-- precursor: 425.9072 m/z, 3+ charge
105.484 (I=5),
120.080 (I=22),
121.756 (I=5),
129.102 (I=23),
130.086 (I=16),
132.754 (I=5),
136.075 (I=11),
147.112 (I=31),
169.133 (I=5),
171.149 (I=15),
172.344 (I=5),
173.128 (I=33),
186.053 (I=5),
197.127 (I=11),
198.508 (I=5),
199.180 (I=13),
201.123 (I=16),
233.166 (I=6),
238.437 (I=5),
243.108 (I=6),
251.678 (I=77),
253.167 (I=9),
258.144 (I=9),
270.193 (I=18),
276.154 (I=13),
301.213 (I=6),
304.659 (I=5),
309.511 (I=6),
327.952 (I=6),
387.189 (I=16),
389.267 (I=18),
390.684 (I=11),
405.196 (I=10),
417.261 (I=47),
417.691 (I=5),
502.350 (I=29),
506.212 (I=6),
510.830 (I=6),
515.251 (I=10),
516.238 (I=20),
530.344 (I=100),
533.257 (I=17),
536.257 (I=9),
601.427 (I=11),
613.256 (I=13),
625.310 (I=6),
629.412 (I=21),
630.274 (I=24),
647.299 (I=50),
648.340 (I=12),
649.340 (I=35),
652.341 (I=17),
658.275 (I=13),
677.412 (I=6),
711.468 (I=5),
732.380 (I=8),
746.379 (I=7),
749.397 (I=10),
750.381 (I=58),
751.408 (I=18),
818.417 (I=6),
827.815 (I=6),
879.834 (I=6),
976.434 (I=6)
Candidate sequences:
  LRFIVNQEEK	99%
Modifications: none | Monoisotopic mass: 1274.6983 Da | Precursor mass error: +1.2 ppm | Bond coverage: 8 of 9 | Protein: Rho GTPase-activating protein 15 (ARHGAP15, Q53QZ3) | Organism: Homo sapiens
Identified fragments: y(1) 147.112 | y(2) 276.154 | y(3) 405.196 | y(4) 533.257 | y(5) 647.299 | b(2) 270.193 | b(3) 417.261 | b(4) 530.344 | b(5) 629.412 | y(1)-18 129.102 | y(1)-17 130.086 | y(2)-18 258.144 | y(3)-18 387.189 | y(4)-18 515.251 | y(5)-17 630.274 | b(2)-17 253.167 | a(3) 389.267 | a(4) 502.350 | internal NQ 243.108 | immonium F 120.080

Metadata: The sample under study is from Homo sapiens. Proteins were digested with trypsin. Note that fragmentation was by HCD.